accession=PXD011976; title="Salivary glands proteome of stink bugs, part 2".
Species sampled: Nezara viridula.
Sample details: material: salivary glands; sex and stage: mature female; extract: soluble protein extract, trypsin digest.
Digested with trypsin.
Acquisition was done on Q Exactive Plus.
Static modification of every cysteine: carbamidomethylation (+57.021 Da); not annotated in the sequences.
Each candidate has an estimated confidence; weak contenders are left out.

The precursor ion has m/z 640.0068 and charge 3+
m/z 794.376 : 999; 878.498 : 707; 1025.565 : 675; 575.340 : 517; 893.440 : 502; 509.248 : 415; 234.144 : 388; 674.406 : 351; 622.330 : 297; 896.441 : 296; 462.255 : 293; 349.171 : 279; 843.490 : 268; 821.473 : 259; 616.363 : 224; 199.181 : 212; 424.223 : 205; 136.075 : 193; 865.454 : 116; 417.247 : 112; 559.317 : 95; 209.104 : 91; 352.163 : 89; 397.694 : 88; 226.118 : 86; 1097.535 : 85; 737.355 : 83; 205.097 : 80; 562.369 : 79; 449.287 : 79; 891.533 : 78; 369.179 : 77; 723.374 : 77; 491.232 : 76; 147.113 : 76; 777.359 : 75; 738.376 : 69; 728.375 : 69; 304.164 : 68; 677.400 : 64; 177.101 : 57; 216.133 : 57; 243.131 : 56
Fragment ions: 147.113: y1 +K | 234.144: y2 +S | 349.171: y3 +D | 462.255: y4 +I | 575.340: y5 +L | 674.406: y6 +V | 821.473: y7 +F | 878.498: y8 +G | 1025.565: y9 +F | 209.104: b2 +HA | 509.248: b5 +VSN | 622.330: b6 +L | 737.355: b7 +D | 369.179: b7^2+ | 794.376: b8 +G | 397.694: b8^2+ | 893.440: b9 +V | 1097.535: b11 +FG | 216.133: y2-H2O | 491.232: b5-H2O | 777.359: b8-NH3 | 865.454: a9 | 177.101: internal FG-CO | 205.097: internal FG | 304.164: internal GVF | 352.163: internal FGF | 417.247: internal GFVL
Matches:
1. HAVSNLDGVFGFVLIDSK (confidence 99%)
Formula: C88H136N22O26
Calculated monoisotopic mass: 1916.9996 Da
Precursor error: -0.5 ppm
Backbone bonds with an ion: 14 of 17
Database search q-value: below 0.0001
Source protein: Asparagine synthetase [glutamine-hydrolyzing] (NEZAVI_LOCUS5602, A0A9P0EAP7)
Probably mixed in: HVLVILTDMSSYAEALR [z=3] - 449.287: b4 | 559.317: y5 | 562.369: b5 | 891.533: b8 | 896.441: y8